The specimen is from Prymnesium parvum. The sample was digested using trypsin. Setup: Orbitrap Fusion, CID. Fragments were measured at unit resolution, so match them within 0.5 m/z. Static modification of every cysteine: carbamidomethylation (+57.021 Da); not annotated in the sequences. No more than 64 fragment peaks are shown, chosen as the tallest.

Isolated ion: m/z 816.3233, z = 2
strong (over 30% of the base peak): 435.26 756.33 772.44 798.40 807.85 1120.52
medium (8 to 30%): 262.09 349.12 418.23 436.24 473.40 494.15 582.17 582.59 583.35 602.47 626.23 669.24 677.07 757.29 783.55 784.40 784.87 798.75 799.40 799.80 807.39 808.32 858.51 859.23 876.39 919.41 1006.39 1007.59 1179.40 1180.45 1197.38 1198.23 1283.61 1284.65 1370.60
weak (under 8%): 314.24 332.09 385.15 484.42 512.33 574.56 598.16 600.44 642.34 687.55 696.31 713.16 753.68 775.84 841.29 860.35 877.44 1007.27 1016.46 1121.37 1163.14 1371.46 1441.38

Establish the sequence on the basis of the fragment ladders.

Precursor (2+) at m/z 816.3233: neutral mass 1630.632 Da.

y series read C-terminus first; origin at water plus a proton (19.018):
y(n) 435.26: +416.24 = an unread stretch
y(n) 582.17: +146.91 = a mass that would fit F, or M(+15.99)
y(n) 669.24: +87.07 = S
y(n) 756.33: +87.09 = S
y(n) 919.41: +163.08 = Y
y(n) 1006.39: +86.98 = S
y(n) 1120.52: +114.13 = N
y(n) 1283.61: +163.09 = Y
y(n) 1370.60: +86.99 = S
Last y ion to whole peptide (MH+): 261.04 = a gap that could be C(+57.02) + T, or F + N, or M(+15.99) + N

The b ladder begins at 1.007 (a proton) and is read from the N-terminus:
b2 262.09: +261.08 = a gap that could be C(+57.02) + T, or F + N, or M(+15.99) + N
b3 349.12: +87.03 = S
b4 512.33: +163.21 = Y
b5 626.23: +113.90 = N
b6 713.16: +86.93 = S
b7 876.39: +163.23 = Y
b(n) 1197.38: +320.99 = an unread stretch
Delta (MH+ - H2O - last b): 416.25 = an unread stretch

Result: {261.08}SYNSYSS{146.91}{416.24}, incomplete where a mass is shown.

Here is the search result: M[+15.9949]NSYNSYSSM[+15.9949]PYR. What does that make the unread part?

Gap 261.08 -> M[+15.9949]N (261.078)
Gap 146.91 -> M[+15.9949] (147.035)
Gap 416.24 -> PYR (416.217)
Its calculated mass is 1630.639 Da, and the precursor gives 1630.632.

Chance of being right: 99%
Peak identities:
y3	435.26
y4	582.17
y5	669.24
y6	756.33
y7	919.41
y8	1006.39
y9	1120.52
y10	1283.61
y10^2+	642.34
y11	1370.60
b2	262.09
b3	349.12
b4	512.33
b5	626.23
b6	713.16
b7	876.39
b10	1197.38
y3-17	418.23
b3-17	332.09
b4-18	494.15
b6-17	696.31
b7-17	859.23
b10-18	1179.40
b10-17	1180.45
a5	598.16
parent-18^2+	807.39
y3 M+1	436.24
y6 M+1	757.29
b7-17 M+1	860.35
b7 M+1	877.44
y8 M+1	1007.27
y9 M+1	1121.37
b10 M+1	1198.23
y10 M+1	1284.65
y11 M+1	1371.46